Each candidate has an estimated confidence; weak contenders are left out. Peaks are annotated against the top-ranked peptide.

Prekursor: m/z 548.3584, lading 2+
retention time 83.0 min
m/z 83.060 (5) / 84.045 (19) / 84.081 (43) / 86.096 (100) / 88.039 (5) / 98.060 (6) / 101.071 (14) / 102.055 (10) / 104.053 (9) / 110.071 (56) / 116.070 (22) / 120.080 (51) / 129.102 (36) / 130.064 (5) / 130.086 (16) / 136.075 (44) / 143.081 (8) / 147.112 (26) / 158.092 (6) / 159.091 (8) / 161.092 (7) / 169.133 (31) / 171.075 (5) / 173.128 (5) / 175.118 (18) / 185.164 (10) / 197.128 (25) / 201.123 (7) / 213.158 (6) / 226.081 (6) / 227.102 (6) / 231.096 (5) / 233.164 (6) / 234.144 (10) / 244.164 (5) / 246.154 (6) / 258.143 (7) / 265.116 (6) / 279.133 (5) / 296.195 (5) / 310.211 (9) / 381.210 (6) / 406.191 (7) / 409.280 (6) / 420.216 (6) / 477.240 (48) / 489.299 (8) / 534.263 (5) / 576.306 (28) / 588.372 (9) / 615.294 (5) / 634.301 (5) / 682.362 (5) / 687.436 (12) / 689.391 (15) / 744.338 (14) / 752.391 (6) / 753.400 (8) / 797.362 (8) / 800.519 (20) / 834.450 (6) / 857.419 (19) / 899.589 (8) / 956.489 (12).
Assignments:
147.112  y1 +K
489.299  y4 +TLQ
588.372  y5 +V
687.436  y6 +V
800.519  y7 +L
899.589  y8 +V
197.128  b2 +VP
296.195  b3 +V
409.280  b4 +L
129.102  y1-H2O
130.086  y1-NH3
258.143  y2-NH3
169.133  a2
310.211  int(PVL)
84.045  imm(Q-NH3)
84.081  imm(K-NH3)
86.096  imm(L/I)
101.071  imm(Q)
Interpretation: VPVLVVTLQK - confident
Modifications: none | Chemical formula: C52H94N12O13 | Error: -3.7 ppm | Cleavages seen: 6 of 9 | Protein: UspA domain-containing protein (MEDL_51262, A0A8S3TZ08) | Protein positions: 157-166 | Precursor neutral mass: 1094.702 Da | Order not shown by the fragments: V1-P2, T7-Q9
Likely interfering peptide: KEEIDEIVLVGGSTR (3+, m/z 548.96): y1 175.118, y4 420.216, y5 477.240, y6 576.306, b5 615.294, y7 689.391, b6 744.338, b7 857.419, b8 956.489

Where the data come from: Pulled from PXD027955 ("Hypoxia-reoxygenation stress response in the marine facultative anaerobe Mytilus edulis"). organism=Mytilus edulis. Protein cleavage by trypsin. Measured on Q Exactive.